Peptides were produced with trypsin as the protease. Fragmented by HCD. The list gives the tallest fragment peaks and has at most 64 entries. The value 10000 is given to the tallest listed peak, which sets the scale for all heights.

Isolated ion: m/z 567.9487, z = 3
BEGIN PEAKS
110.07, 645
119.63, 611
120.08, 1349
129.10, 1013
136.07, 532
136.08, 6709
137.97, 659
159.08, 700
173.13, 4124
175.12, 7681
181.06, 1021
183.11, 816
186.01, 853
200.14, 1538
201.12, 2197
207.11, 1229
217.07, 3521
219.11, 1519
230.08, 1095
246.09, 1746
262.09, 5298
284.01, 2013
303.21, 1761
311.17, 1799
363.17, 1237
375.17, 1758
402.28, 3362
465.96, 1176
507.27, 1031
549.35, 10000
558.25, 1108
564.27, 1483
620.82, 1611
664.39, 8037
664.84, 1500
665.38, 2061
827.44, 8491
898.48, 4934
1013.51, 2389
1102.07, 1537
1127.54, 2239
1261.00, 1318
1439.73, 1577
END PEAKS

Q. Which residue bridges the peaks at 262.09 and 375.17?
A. The two peaks differ by 113.08; this matches leucine or isoleucine (L/I), residue mass 113.08.

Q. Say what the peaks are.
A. 175.12 y(1) +R, 303.21 y(2) +K, 402.28 y(3) +V, 549.35 y(4) +F, 664.39 y(5) +D, 827.44 y(6) +Y, 898.48 y(7) +A, 1013.51 y(8) +D, 1127.54 y(9) +N, 564.27 y(9)(2+), 620.82 y(10)(2+) +L, 262.09 b(2) +M(+15.99)N, 375.17 b(3) +L, 311.17 b(3)-CH4SO, 173.13 int. LS-CO, 183.11 int. LS-H2O, 201.12 int. LS, 230.08 int. ND, 120.08 Imm-F, 136.08 Imm-Y

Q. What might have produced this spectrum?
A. M(+15.99)NLSLNDAYDFVKR, almost certain

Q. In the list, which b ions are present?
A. b2 and b3.

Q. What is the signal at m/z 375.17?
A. Assignment for m/z 375.17: b(3), i.e. the first 3 residues (MNL), charge 1+.

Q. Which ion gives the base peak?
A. m/z 549.35: y(4), the last 4 residues (FVKR), charge 1+.

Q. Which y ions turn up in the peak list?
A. y1, y2, y3, y4, y5, y6, y7, y8, y9 and y10.